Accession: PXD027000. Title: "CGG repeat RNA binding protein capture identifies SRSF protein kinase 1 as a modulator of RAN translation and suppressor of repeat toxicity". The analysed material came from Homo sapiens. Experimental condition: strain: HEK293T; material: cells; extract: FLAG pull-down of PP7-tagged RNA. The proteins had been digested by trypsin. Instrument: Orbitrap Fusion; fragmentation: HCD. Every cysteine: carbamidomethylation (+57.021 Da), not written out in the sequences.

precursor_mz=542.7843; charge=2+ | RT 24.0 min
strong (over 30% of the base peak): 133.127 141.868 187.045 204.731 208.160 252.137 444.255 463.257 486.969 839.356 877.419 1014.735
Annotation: y2 (208.160); y7 (839.356); b7 (877.419); y1-H2O (133.127)
First choice: K[Label:2H(4)]LEEEEDGK[Label:2H(4)], 55%; alternatively none of these, 45%
Neutral mass: 1083.554 Da